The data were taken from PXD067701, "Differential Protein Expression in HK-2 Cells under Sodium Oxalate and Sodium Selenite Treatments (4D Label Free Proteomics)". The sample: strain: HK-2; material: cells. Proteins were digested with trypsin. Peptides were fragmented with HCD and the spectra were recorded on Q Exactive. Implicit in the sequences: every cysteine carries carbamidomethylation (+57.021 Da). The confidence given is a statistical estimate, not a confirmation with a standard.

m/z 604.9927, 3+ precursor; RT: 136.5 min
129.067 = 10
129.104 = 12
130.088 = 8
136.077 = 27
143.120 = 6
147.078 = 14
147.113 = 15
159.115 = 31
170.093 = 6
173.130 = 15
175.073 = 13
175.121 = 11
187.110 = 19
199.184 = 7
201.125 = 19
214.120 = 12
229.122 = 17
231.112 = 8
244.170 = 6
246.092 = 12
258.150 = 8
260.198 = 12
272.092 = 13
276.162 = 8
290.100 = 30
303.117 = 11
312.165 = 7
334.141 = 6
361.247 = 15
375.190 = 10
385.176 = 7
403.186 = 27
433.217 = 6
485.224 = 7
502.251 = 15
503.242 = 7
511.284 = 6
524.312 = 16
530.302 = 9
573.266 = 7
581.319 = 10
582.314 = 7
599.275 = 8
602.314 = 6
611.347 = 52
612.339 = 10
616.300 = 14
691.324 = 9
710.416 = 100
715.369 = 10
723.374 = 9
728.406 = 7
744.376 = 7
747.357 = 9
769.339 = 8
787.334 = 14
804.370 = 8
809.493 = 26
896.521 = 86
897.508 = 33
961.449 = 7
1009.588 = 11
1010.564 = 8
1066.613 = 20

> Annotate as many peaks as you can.
147.11 y1 +K | 260.20 y2 +L | 361.25 y3 +T | 524.31 y4 +Y | 611.35 y5 +S | 710.42 y6 +V | 809.49 y7 +V | 896.52 y8 +S | 1009.59 y9 +I | 1066.61 y10 +G | 175.07 b2 +SS | 290.10 b3 +D | 403.19 b4 +L | 502.25 b5 +V | 616.30 b6 +N | 804.37 b8 +MG | 129.10 y1-18 | 130.09 y1-17 | 272.09 b3-18 | 385.18 b4-18 | 599.28 b6-17 | 787.33 b8-17 | 147.08 a2 | 375.19 a4 | 159.12 SV-28 internal | 173.13 IS-28 internal | 187.11 SV internal | 201.13 IS internal | 214.12 VN internal | 229.12 DL internal | 246.09 NM internal | 303.12 NMG internal | 136.08 Imm-Y

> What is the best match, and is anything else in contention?
- SSDLVNMGISVVSYTLK, 99%